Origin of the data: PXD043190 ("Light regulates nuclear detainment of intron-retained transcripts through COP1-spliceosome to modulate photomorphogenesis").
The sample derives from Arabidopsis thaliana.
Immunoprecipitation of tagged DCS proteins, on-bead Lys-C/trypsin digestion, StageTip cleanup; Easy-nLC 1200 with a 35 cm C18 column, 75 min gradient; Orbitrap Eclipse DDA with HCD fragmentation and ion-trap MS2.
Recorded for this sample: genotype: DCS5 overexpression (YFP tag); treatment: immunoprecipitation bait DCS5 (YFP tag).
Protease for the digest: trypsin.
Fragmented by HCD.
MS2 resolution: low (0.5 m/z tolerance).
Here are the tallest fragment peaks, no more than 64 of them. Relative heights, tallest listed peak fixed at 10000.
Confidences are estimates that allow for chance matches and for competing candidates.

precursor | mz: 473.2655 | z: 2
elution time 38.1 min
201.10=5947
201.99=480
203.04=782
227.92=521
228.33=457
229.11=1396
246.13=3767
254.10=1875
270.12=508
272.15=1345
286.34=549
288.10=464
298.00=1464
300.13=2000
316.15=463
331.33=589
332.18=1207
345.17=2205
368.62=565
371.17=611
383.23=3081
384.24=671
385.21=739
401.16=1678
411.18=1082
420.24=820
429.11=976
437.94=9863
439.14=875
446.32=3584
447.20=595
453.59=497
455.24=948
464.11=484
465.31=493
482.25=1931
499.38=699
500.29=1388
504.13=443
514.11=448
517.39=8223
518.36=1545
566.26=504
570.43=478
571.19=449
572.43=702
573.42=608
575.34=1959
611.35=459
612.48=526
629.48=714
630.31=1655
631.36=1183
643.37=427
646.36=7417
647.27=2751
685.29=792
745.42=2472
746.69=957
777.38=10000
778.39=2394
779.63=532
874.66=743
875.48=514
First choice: EADIATVVK
Chance of being right: 0.99
PTMs: none; Formula: C41H72N10O15; Calculated monoisotopic mass: 944.5179 Da; Mass error: -1.5 ppm; Backbone bonds with an ion: 6 of 8; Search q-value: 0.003
Peak annotations:
- b2, 201.10
- y2-NH3, 229.11
- y2, 246.13
- a3, 288.10
- b3-H2O, 298.00
- b3, 316.15
- y3, 345.17
- a4, 401.16
- b4-H2O, 411.18
- b4, 429.11
- y4, 446.32
- y4 isotope, 447.20
- b5-H2O, 482.25
- y5-H2O, 499.38
- b5, 500.29
- y5, 517.39
- y5 isotope, 518.36
- y6-H2O, 612.48
- y6, 630.31
- y7, 745.42